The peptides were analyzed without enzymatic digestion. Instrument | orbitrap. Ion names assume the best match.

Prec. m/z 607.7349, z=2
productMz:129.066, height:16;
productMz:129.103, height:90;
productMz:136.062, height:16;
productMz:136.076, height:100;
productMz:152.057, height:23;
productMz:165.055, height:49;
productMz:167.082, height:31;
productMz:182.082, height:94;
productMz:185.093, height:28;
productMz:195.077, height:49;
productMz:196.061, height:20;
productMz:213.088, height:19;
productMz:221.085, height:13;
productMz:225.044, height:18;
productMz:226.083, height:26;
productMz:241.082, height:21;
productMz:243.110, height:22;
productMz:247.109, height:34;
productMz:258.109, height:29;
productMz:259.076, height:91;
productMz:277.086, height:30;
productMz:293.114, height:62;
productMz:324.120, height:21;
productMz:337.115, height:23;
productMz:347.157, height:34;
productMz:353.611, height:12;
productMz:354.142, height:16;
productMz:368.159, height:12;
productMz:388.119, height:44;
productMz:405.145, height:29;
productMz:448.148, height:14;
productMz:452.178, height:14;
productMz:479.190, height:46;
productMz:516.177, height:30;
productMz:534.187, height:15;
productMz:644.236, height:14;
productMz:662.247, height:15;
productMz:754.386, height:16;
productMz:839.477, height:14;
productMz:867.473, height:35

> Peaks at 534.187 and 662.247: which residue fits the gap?
The difference is 128.060, which corresponds to glutamine (Q), residue mass 128.059.

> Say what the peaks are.
182.08 (y1 +Y), 277.09 (b2 +EM[Oxidation]), 534.19 (b4 +EQ), 662.25 (b5 +Q), 293.11 (y2-H2O), 213.09 (b2-CH4SO), 259.08 (b2-H2O), 388.12 (b3-H2O), 516.18 (b4-H2O), 644.24 (b5-H2O), 405.15 (M[Oxidation]EQ internal), 136.08 (imm Y)

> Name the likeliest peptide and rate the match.
EM[Oxidation]EQQNQEY [99%]